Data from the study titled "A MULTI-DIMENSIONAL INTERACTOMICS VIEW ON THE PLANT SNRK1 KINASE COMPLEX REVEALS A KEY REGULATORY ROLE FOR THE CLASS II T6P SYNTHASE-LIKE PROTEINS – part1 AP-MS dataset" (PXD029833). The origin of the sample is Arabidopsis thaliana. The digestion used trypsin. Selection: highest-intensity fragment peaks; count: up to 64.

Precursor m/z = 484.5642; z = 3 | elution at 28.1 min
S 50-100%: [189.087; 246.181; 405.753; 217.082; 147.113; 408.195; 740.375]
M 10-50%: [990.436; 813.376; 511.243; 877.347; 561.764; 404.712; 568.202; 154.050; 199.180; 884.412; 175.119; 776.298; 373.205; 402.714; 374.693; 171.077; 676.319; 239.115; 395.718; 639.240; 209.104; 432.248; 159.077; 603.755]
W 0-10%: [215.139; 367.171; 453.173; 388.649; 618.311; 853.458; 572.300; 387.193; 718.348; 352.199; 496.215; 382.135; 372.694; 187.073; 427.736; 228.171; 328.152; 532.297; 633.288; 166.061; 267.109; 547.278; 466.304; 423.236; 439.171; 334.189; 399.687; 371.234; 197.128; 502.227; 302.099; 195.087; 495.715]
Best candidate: SELTHAHEDADVK 99%
Mods: none
Molecular formula: C60H94N18O24
Calculated mass: 1450.6688 Da
Precursor error: +1.3 ppm
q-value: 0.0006
Observed mass: 1450.671 Da
Stretches of unproven order: S1-E2, A10-D11
Fragment matches: y1 at 147.11, a2 at 189.09, b2 at 217.08, y2-H2O at 228.17, y2 at 246.18, int. DAD at 302.10, int. LTH-H2O at 334.19, int. LTH at 352.20, int. HED at 382.14, int. LTHA at 423.24, y4 at 432.25, int. AHED at 453.17, y9-H2O(2+) at 502.23, y9(2+) at 511.24, y5 at 547.28, y10(2+) at 561.76, b11(2+) at 603.76, y11(2+) at 618.31, y6 at 676.32, y7 at 813.38, y8 at 884.41